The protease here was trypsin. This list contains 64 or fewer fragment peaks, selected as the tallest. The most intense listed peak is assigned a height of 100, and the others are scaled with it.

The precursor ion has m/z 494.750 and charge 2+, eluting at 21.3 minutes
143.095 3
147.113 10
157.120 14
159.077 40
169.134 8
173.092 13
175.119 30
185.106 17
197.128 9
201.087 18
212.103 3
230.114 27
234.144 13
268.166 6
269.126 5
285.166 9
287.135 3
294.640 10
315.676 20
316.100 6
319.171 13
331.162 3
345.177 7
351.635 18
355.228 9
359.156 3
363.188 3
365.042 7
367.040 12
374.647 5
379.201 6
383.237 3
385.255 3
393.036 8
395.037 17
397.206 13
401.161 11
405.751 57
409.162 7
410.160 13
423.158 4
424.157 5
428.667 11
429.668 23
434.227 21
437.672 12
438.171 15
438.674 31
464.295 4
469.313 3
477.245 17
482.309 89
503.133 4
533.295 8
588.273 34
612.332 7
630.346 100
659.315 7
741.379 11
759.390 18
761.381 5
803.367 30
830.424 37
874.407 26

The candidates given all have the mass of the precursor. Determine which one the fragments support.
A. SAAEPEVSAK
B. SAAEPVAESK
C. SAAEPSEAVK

B (SAAEPVAESK). Matched b and y ions per candidate: 9 for A, 12 for B and 9 for C.

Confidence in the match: 99%
Assigned peaks: 147.11 (y1), 159.08 (b2), 212.10 (b3-H2O), 230.11 (b3), 234.14 (y2), 268.17 (internal-PVA), 315.68 (y6++), 331.16 (a4), 345.18 (y3-H2O), 359.16 (b4), 363.19 (y3), 397.21 (internal-AEPV), 434.23 (y4), 533.30 (y5), 612.33 (y6-H2O), 630.35 (y6), 741.38 (y7-H2O), 759.39 (y7), 830.42 (y8)